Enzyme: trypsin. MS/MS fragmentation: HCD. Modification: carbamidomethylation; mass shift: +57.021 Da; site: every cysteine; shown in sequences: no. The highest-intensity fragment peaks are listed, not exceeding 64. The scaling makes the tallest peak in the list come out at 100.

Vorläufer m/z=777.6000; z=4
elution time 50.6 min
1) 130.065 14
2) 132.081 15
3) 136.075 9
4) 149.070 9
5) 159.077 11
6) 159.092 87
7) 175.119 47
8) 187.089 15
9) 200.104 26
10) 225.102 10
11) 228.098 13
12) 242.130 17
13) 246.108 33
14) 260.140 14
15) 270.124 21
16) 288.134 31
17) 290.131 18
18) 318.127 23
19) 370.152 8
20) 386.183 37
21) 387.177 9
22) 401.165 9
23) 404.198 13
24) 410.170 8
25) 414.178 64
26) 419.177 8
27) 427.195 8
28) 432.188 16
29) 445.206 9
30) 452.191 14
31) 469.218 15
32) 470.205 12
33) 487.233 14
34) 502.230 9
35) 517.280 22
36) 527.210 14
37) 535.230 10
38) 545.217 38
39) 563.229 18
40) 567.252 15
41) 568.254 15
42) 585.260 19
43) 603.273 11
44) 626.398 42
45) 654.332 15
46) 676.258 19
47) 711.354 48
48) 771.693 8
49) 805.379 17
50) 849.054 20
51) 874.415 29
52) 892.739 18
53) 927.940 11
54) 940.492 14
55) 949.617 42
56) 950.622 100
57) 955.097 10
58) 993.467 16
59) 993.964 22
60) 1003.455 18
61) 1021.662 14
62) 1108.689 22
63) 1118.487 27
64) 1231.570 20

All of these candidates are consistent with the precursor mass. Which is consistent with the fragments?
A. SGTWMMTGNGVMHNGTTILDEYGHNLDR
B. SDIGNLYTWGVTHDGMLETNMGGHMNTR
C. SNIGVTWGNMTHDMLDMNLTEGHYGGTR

A, which is SGTWMMTGNGVMHNGTTILDEYGHNLDR. Ion matches (b and y): 18 for A, 3 for B and 1 for C.

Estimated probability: 99%
Labelled peaks:
immonium Y	136.075
immonium W	159.092
y1+	175.119
b3-H2O+	228.098
b3+	246.108
int TW-CO	260.140
int TW-H2O	270.124
int TW	288.134
int WM-CO	290.131
int WM	318.127
int TWM-H2O	401.165
b4-H2O+	414.178
int TWM	419.177
b4+	432.188
y8++	502.230
y4+	517.280
a5+	535.230
b5-H2O+	545.217
b5+	563.229
y5+	654.332
b6-H2O+	676.258
y6+	711.354
y21+++	771.693
y22+++	805.379
y23+++	849.054
y7+	874.415
y24+++	892.739
y16++	927.940
y17++	993.467
y17++ iso1	993.964
y8+	1003.455
y9+	1118.487
y10+	1231.570
Another precursor seems to contribute: SAQGTSAPLLPLLQR, 2+, precursor 776.45. Ions: b2+ 159.077, b5+ 445.206, b7+ 603.273, y5+ 626.398, y8+ 949.617